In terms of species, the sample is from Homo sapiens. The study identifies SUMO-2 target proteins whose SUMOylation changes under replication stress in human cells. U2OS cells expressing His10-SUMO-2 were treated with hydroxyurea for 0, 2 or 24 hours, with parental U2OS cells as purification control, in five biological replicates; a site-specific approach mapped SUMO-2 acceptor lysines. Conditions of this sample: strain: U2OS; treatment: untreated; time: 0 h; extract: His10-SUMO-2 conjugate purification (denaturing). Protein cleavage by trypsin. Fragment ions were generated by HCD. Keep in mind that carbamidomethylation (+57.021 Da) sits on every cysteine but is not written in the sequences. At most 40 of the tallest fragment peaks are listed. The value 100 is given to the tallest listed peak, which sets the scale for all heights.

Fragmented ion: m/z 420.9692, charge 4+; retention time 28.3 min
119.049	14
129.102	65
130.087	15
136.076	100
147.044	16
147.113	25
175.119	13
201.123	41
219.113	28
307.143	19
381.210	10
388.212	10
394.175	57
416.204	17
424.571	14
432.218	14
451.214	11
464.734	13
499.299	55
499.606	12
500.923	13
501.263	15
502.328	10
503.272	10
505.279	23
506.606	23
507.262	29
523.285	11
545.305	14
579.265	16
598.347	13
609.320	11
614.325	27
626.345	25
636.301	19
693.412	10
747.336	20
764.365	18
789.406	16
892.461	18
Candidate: YMRQPIKQELSCK (99%)
Theoretical neutral mass: 1679.8487 Da | Precursor mass error: -0.6 ppm | Intensity explained: 58% | Taxon: Homo sapiens | Stretches of unproven order: M2-R3
Assignments:
119.049	14 none
129.102	65 y1-H2O
130.087	15 y1-NH3
136.076	100 imm Y
147.044	16 none
147.113	25 y1
175.119	13 none
201.123	41 internal-LS
219.113	28 none
307.143	19 y2
381.210	10 none
388.212	10 none
394.175	57 y3
416.204	17 none
424.571	14 none
432.218	14 none
451.214	11 b3
464.734	13 none
499.299	55 none
499.606	12 none
500.923	13 none
501.263	15 none
502.328	10 none
503.272	10 y8++
505.279	23 none
506.606	23 y12+++
507.262	29 y4
523.285	11 b8++
545.305	14 none
579.265	16 b4
598.347	13 none
609.320	11 none
614.325	27 none
626.345	25 none
636.301	19 y5
693.412	10 none
747.336	20 y6-NH3
764.365	18 y6
789.406	16 b6
892.461	18 y7